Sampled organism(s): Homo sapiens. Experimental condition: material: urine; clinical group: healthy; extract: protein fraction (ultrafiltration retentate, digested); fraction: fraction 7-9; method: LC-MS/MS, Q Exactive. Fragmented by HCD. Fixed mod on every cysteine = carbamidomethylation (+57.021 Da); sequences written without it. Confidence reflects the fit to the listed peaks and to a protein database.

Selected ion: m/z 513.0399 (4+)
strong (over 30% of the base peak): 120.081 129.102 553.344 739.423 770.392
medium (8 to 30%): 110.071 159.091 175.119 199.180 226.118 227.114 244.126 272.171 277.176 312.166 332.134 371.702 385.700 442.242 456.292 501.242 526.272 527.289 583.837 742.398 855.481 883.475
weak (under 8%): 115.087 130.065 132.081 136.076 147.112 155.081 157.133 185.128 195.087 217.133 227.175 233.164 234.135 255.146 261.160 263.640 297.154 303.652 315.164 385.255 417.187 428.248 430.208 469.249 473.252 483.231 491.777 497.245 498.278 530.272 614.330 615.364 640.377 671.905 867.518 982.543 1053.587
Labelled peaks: y1 +R 175.119 | y2 +P 272.171 | y3 +L 385.255 | y4 +A 456.292 | y5 +P 553.344 | y5++ 277.176 | y6 +W 739.423 | y7 +K 867.518 | y8 +D 982.543 | y8++ 491.777 | y9 +A 1053.587 | y9++ 527.289 | y10++ +I 583.837 | y11++ +L 640.377 | b4 469.249 | b5 +G 526.272 | b5++ 263.640 | b6++ +P 312.166 | b7 +F 770.392 | b7++ 385.700 | b8 +L 883.475 | b8++ 442.242 | y2-NH3 255.146 | b2-NH3 227.114 | b6-NH3++ 303.652 | a5 498.278 | a7 742.398 | a8 855.481 | internal-GP 155.081 | internal-IA-CO 157.133 | internal-IA 185.128 | internal-LI-CO 199.180 | internal-PQ 226.118 | internal-LI 227.175 | internal-FL-CO 233.164 | internal-FL 261.160 | internal-ADK 315.164 | internal-IADK 428.248 | internal-DKW 430.208 | internal-ADKW 501.242 | imm. F 120.081 | imm. W 159.091
Ranked matches:
* SRPQGPFLIADKWPALPR (99%)
PTMs: none
Molecular formula: C96H149N27O23
Monoisotopic mass: 2048.1320 Da
Protein match: Matrix metalloproteinase-9 (MMP9, P14780)
Position in protein: 548-565
Measured neutral mass: 2048.130 Da
Residues the ladder does not order: S1-Q4